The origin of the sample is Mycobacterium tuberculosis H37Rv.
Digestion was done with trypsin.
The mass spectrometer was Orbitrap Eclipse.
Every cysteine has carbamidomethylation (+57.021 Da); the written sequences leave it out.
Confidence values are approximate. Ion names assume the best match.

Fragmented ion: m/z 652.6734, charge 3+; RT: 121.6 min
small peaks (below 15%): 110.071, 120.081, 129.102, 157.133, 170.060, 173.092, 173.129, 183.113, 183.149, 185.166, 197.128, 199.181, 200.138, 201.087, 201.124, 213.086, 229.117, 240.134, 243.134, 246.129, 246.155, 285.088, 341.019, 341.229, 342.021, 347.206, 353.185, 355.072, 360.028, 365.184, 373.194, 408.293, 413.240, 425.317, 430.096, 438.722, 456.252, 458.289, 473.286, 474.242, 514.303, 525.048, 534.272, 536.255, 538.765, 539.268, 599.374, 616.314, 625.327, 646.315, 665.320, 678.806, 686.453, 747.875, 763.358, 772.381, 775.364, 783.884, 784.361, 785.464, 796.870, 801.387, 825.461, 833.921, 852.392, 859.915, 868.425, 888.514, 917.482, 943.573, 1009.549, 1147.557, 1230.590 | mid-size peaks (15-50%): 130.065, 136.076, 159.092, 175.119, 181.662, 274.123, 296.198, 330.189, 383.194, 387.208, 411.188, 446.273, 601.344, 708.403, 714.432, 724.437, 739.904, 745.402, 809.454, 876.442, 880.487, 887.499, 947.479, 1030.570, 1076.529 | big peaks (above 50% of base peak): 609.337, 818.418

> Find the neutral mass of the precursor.
M = (m/z − 1.00728) × 3 = 1954.998 Da.

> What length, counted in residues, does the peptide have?
The peptide is 18 residues long.

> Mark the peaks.
175.119 y1 +R
347.206 y3 +AT
446.273 y4 +V
609.337 y5 +Y
708.403 y6 +V
809.454 y7 +T
880.487 y8 +A
1009.549 y9 +E
539.268 y15³⁺
341.229 b3 +AIR
745.402 b7
876.442 b8 +M
438.722 b8²⁺
947.479 b9 +A
474.242 b9²⁺
1076.529 b10 +E
538.765 b10²⁺
1147.557 b11 +A
1230.590 b12-H2O
157.133 a2
136.076 immonium Y

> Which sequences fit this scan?
AIRPSYGMAEATVYVATR, probability 0.99